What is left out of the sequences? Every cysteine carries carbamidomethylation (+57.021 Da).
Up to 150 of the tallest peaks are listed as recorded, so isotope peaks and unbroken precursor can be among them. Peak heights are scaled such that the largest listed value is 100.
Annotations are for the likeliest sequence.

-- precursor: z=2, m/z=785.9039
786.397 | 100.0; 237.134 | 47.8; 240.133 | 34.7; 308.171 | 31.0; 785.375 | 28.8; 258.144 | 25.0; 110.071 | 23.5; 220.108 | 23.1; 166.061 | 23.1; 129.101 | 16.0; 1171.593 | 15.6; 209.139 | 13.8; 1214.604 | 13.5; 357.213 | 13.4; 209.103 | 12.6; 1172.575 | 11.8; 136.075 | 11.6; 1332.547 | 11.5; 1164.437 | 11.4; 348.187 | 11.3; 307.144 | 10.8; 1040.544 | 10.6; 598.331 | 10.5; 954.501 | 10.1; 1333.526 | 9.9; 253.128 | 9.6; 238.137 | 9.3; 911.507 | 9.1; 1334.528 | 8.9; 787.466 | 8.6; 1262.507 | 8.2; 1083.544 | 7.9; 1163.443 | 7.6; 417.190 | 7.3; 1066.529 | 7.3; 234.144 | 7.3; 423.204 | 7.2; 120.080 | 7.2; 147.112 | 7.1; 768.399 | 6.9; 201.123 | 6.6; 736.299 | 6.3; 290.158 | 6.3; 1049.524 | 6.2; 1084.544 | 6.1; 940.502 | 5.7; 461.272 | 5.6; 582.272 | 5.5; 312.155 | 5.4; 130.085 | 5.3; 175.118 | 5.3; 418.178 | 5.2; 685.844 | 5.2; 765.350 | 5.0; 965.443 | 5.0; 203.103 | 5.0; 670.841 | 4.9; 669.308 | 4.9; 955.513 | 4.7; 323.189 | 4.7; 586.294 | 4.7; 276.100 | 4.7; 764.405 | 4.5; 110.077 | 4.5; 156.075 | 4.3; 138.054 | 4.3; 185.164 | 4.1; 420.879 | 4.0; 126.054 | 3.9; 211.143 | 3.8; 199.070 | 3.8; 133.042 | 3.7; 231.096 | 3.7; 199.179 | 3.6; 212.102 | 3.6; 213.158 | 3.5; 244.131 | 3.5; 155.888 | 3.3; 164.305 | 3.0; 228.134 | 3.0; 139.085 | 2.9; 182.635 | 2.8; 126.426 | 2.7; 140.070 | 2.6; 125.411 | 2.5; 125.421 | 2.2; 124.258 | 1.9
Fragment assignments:
110.07  Imm-H
129.10  y1-H2O
130.09  y1-NH3
147.11  y1
234.14  y2
240.13  b3-H2O
258.14  b3
348.19  y3
357.21  b4
461.27  y4
598.33  y5
954.50  y8
1066.53  y9-NH3
1083.54  y9
1084.54  y9+i
1214.60  y10
First choice: GSLVMEGQK[Carbamyl]HLNSK (confidence 0.80)
Neutral mass: 1569.793 Da

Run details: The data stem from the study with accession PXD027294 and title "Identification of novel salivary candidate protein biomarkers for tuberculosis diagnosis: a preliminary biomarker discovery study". Organism: Homo sapiens. Experimental condition: material: saliva. The peptides result from digestion with trypsin. MS instrument: Q Exactive | fragmentation: HCD.